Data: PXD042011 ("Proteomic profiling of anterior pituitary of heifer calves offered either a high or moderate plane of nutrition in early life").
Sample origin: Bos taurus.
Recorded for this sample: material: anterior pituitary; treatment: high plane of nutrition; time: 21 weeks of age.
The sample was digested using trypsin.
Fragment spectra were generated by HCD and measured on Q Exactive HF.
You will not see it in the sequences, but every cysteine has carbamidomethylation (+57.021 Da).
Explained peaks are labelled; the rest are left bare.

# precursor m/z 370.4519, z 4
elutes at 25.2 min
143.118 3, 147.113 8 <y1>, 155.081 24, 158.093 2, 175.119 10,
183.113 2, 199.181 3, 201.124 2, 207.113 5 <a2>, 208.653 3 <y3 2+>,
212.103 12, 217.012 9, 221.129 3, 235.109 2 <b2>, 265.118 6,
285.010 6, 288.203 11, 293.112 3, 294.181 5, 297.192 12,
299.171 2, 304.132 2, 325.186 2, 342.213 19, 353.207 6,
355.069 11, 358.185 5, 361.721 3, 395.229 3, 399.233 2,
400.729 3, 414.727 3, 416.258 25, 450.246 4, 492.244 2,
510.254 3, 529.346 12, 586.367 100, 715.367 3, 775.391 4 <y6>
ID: AYEVLKDEDLRK
Confidence in the match: 0.90
Modifications: none; Error: +0.6 ppm; Explained intensity: 6%; Residues the ladder does not order: A1-Y2, E3-K6, D7-D9, L10-R11
Looks chimeric with: GPGLQLR, charge 2, m/z 370.72; its peaks: b2 155.081, y1 175.119, b3 212.103, y2 288.203, b4 325.186, y3 416.258, y4 529.346, y5 586.367